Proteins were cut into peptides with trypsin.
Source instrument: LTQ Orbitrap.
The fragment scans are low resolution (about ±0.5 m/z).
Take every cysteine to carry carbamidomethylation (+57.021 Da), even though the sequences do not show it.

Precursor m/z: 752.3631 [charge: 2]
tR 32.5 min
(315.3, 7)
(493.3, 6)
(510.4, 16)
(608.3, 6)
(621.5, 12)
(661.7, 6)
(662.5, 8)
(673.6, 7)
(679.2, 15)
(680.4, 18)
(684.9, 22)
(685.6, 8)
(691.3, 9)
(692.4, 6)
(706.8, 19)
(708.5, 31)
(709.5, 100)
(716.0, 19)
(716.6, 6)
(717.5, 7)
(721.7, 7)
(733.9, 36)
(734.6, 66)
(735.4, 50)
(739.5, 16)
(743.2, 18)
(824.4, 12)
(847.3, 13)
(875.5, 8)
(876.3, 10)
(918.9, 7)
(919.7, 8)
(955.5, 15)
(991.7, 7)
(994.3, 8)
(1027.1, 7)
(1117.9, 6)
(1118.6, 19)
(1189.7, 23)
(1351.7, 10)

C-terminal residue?
Lysine, symbol K.

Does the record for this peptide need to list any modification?
Yes, the peptide has a heavy SILAC label on K14.

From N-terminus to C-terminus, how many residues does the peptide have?
14 residues in total.

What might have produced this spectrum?
1. NSIAYMDQASGNVK[Label:13C(6)]: confident, 99%

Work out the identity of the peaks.
709.5 y7+, 1189.7 y11+, 1118.6 y10+, 743.2 parent-H2O++, 680.4 b6+, 510.4 y5+, 955.5 y9+, 824.4 y8+, 1351.7 b13+, 994.3 b9+, 662.5 b6-H2O+, 315.3 b3+, 493.3 y5-NH3+

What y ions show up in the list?
y5, y7, y8, y9, y10 and y11.